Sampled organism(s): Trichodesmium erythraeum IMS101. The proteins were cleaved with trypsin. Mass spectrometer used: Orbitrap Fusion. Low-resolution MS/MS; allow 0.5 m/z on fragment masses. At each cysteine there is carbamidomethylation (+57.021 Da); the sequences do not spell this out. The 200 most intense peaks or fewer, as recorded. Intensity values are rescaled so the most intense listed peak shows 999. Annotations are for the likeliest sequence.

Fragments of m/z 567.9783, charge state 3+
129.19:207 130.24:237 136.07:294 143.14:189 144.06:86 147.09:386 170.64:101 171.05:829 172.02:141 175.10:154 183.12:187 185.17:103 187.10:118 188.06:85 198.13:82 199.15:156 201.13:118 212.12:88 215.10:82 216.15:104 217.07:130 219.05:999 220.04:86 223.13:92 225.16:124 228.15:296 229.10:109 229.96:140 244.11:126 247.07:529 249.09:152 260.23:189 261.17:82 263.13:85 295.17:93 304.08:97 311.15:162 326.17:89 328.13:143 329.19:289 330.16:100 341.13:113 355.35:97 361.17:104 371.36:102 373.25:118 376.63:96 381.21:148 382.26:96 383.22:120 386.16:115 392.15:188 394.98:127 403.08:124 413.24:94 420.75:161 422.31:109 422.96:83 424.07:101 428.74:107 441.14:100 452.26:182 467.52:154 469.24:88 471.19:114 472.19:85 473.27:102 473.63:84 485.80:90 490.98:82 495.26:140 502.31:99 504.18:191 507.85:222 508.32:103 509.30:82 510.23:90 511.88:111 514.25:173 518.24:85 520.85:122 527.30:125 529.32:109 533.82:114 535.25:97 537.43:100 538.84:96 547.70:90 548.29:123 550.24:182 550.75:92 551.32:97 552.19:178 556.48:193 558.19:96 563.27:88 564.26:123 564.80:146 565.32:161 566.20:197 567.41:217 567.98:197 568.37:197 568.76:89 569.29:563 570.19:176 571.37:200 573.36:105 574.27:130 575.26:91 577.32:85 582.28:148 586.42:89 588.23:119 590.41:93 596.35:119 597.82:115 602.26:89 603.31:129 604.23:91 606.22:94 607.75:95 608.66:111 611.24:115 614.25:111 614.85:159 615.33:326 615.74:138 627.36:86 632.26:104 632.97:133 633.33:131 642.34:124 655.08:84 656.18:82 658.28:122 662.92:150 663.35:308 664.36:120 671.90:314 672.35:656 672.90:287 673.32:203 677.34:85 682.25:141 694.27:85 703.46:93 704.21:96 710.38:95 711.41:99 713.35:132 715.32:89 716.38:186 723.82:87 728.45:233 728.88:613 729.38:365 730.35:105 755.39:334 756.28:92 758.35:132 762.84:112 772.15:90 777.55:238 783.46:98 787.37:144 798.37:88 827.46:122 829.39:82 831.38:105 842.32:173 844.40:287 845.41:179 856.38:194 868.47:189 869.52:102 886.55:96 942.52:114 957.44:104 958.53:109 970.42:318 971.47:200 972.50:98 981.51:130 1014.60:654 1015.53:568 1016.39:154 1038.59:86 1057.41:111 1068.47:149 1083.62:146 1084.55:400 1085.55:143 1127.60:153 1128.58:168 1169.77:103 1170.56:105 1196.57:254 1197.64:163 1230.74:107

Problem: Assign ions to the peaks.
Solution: y1 +K at 147.09 | y2 +L at 260.23 | y4 +EI at 502.31 | y6 +RE at 787.37 | y7 +G at 844.40 | y7²⁺ at 422.96 | y9 +GI at 1014.60 | y9²⁺ at 507.85 | y10 +L at 1127.60 | y11²⁺ +T at 615.33 | y12²⁺ +N at 672.35 | y13²⁺ +I at 728.88 | b2 +DM at 247.07 | a2 at 219.05 | y3 or b7²⁺ at 373.25 | y7 isotope at 845.41

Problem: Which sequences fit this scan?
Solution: DMINTLGIGREEILK - 0.99